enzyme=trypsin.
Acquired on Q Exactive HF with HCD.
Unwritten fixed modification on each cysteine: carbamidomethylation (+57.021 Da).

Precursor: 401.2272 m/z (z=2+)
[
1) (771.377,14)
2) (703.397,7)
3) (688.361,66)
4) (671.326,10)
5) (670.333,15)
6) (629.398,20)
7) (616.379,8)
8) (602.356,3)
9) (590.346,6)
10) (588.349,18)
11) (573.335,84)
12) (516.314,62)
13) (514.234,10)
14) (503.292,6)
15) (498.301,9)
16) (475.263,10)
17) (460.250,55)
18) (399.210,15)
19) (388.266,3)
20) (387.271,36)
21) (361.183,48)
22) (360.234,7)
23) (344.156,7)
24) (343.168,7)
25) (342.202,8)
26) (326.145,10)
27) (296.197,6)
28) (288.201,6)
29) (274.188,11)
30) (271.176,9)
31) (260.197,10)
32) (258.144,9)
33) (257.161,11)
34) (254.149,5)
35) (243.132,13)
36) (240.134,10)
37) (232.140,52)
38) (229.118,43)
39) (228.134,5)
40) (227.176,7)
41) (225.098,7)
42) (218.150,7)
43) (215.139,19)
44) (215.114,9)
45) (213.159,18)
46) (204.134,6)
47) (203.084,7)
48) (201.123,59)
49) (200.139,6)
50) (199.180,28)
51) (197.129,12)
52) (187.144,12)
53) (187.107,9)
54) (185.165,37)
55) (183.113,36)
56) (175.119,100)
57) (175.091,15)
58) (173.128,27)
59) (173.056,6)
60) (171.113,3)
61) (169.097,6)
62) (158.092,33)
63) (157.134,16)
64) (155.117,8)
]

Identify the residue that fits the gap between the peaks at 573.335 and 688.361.
They sit 115.026 apart, and that matches aspartate (D) (residue mass 115.027).

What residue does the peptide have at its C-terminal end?
Residue: arginine (R).

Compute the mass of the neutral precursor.
Take the m/z, subtract 1.00728, multiply what remains by 2, and you get 800.440 Da.

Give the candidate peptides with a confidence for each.
LDLVEGR
Estimated probability: 99%

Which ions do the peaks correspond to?
y1-NH3 at 158.092, y1 at 175.119, internal-LV-CO at 185.165, a2 at 201.123, internal-LV at 213.159, y2-NH3 at 215.114, b2 at 229.118, y2 at 232.140, b3 at 342.202, y3-H2O at 343.168, y3-NH3 at 344.156, y3 at 361.183, y4 at 460.250, y5 at 573.335, y6 at 688.361